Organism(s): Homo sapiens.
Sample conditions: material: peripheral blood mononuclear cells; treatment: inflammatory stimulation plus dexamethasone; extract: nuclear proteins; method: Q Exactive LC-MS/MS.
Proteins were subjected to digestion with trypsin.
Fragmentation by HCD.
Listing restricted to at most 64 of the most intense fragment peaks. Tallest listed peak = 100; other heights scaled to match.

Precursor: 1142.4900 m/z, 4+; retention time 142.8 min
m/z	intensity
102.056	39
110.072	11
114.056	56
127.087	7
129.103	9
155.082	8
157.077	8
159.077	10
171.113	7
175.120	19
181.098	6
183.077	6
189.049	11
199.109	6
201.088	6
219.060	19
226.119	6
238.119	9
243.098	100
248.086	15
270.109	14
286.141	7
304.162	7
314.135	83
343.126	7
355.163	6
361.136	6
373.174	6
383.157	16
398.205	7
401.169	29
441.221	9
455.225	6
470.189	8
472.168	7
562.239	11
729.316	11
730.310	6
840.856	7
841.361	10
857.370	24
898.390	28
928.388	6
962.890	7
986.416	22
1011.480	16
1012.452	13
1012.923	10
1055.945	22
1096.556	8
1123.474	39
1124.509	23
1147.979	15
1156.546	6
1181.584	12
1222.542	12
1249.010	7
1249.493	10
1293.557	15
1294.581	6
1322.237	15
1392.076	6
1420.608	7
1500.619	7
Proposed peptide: MAEASSDPGAEEREELLGPTAQ[Deamidated]WSVEDEEEAVHEQC[Carbamidomethyl]QHER
Certainty: 60%
Runners-up: MAEASSDPGAEEREELLGPTAQWSVEDEEEAVHEQC[Carbamidomethyl]QHER as its M+1 isotope 30%
The extra dalton could be deamidation or an isotope peak.
Protein match: Lymphocyte-specific protein 1 (LSP1, P33241); Protein positions: 1-40; Precursor neutral mass: 4565.931 Da
Ion assignments, taking the likeliest candidate:
102.056	39	Imm-E
110.072	11	Imm-H
114.056	56	unassigned
127.087	7	unassigned
129.103	9	unassigned
155.082	8	unassigned
157.077	8	unassigned
159.077	10	unassigned
171.113	7	unassigned
175.120	19	y1
181.098	6	unassigned
183.077	6	unassigned
189.049	11	unassigned
199.109	6	unassigned
201.088	6	unassigned
219.060	19	unassigned
226.119	6	internal PGA
238.119	9	unassigned
243.098	100	unassigned
248.086	15	unassigned
270.109	14	internal DPG
286.141	7	unassigned
304.162	7	y2
314.135	83	unassigned
343.126	7	unassigned
355.163	6	internal PGAE
361.136	6	internal ASSD
373.174	6	unassigned
383.157	16	unassigned
398.205	7	unassigned
401.169	29	unassigned
441.221	9	y3
455.225	6	unassigned
470.189	8	unassigned
472.168	7	unassigned
562.239	11	y8 2+
729.316	11	y5
730.310	6	unassigned
840.856	7	y13 2+
841.361	10	y13 2+ isotope
857.370	24	y6
898.390	28	unassigned
928.388	6	unassigned
962.890	7	y15 2+
986.416	22	y7
1011.480	16	unassigned
1012.452	13	unassigned
1012.923	10	unassigned
1055.945	22	y17 2+
1096.556	8	unassigned
1123.474	39	y8
1124.509	23	unassigned
1147.979	15	unassigned
1156.546	6	unassigned
1181.584	12	unassigned
1222.542	12	y9
1249.010	7	y20 2+
1249.493	10	unassigned
1293.557	15	unassigned
1294.581	6	unassigned
1322.237	15	unassigned
1392.076	6	unassigned
1420.608	7	unassigned
1500.619	7	unassigned